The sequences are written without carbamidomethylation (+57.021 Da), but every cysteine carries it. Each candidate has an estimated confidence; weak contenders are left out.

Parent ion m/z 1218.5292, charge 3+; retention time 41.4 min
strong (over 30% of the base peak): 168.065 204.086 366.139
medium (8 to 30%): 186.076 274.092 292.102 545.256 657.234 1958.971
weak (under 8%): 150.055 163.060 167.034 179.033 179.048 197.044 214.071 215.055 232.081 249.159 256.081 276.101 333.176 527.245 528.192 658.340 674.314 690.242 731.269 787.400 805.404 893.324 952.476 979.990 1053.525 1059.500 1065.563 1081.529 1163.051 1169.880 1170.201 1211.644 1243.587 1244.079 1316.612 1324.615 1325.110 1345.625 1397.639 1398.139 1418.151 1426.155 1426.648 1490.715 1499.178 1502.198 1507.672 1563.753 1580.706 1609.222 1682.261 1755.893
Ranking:
1) YLGNATAIFFLPDEGK with an N-glycan of about 1898 Da, composition not settled: 90%
Neutral mass: 3652.566 Da
Peaks accounted for:
- ox HexNAc-2H2O, 168.065
- ox HexNAc-H2O, 186.076
- ox HexNAc, 204.086
- a2, 249.159
- ox NeuAc-H2O, 274.092
- ox NeuAc, 292.102
- y3, 333.176
- ox HexHexNAc, 366.139
- y5-H2O, 527.245
- ox Hex2HexNAc, 528.192
- y5, 545.256
- ox HexHexNAcNeuAc, 657.234
- y6, 658.340
- b7-NH3, 674.314
- b8-NH3, 787.400
- y7, 805.404
- y8, 952.476
- Y1²⁺, 979.990
- y9, 1065.563
- b10-NH3, 1081.529
- b11, 1211.644
- Y4²⁺, 1243.587
- Y4²⁺ 13C, 1244.079
- Y5²⁺, 1324.615
- Y5²⁺ 13C, 1325.110
- Y0, 1755.893
- Y1, 1958.971

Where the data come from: Digestion was done with trypsin. How were the ions fragmented? By HCD.